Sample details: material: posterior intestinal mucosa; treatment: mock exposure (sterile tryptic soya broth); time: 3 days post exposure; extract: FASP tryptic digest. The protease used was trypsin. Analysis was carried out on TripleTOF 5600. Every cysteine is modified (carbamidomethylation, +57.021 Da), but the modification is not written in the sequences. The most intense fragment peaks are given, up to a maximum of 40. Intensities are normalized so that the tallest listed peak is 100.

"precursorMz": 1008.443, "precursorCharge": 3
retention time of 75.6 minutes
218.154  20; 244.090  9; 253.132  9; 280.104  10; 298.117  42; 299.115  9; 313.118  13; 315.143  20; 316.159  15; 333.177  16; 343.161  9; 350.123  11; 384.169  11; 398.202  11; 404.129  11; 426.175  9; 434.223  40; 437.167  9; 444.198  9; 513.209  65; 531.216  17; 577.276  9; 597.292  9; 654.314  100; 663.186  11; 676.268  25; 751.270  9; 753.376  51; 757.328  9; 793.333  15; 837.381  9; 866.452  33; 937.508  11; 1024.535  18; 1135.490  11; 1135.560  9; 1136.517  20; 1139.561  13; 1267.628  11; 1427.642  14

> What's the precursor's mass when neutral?
Computed: 3022.307 Da. Method: (m/z − 1.00728) × 3.

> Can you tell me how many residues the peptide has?
Number of residues: 27.

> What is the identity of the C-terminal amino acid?
The residue is lysine (K).

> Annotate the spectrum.
218.154 is y2+ | 333.177 is y3+ | 434.223 is y4+ | 597.292 is y5+ | 654.314 is y6+ | 753.376 is y7+ | 866.452 is y8+ | 937.508 is y9+ | 1024.535 is y10+ | 1139.561 is y11+ | 1267.628 is y12+ | 1427.642 is y13+ | 531.216 is b4+ | 1135.490 is b9+ | 298.117 is b2-H2O+ | 426.175 is b3-H2O+ | 513.209 is b4-H2O+ | 676.268 is b5-H2O+ | 315.143 is int. WQ | 343.161 is int. DNL | 437.167 is int. GYTD

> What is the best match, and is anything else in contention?
[Acetyl]-SWQSYVDNLMADGSCQDSAIVGYTDAK
Match confidence: firm
Lower-ranked matches: none found

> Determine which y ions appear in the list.
y2, y3, y4, y5, y6, y7, y8, y9, y10, y11, y12 and y13.

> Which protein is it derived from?
Profilin (A0A8C7LRR5), residues 2 to 28 (other genes whose proteins hold it: 5).

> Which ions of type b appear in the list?
b4 and b9.